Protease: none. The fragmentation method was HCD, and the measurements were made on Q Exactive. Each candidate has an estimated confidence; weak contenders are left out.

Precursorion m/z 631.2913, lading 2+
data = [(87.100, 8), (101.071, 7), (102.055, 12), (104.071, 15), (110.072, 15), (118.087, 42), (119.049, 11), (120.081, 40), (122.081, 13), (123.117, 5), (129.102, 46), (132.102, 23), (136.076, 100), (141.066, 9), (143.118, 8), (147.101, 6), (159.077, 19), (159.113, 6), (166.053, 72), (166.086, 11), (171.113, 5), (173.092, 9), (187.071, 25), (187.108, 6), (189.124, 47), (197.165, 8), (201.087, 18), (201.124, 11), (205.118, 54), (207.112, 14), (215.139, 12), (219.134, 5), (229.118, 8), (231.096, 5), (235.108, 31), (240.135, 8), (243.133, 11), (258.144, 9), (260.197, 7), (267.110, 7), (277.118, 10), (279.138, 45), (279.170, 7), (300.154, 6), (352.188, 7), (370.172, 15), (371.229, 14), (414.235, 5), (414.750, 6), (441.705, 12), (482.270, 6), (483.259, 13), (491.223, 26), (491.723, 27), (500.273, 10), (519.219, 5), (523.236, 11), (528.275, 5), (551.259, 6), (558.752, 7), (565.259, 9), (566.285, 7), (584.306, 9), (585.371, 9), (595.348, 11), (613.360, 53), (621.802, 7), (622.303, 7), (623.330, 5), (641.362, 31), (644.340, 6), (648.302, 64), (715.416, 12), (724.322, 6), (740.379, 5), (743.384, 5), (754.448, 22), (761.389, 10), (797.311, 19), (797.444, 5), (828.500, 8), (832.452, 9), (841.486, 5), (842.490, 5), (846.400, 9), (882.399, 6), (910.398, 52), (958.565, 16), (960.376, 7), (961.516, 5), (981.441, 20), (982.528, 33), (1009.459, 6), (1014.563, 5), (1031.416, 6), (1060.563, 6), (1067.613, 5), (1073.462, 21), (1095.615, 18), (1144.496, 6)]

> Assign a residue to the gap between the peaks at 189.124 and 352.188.
Between the peaks lies a gap of 163.064, matching tyrosine (Y), for which the residue mass is 163.063.

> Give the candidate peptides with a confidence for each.
GEM(+15.99)GKDYIYAV (0.99)

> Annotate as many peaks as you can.
118.087 [y1]; 189.124 [y2]; 352.188 [y3]; 187.071 [b2]; 519.219 [b5]; 797.311 [b7]; 910.398 [b8]; 1073.462 [b9]; 1144.496 [b10]; 171.113 [y2-H2O]; 846.400 [b8-CH4SO]; 1009.459 [b9-CH4SO]; 159.077 [a2]; 882.399 [a8]; 102.055 [imm(E)]; 136.076 [imm(Y)]
Probably co-isolated: KEIELPSGQLM(+15.99), 2+, precursor 630.83. Ions: 166.053 [y1]; 258.144 [b2]; 279.138 [y2]; 371.229 [b3]; 500.273 [b4]; 613.360 [b5]; 648.302 [y6]; 761.389 [y7]; 797.444 [b7]; 982.528 [b9]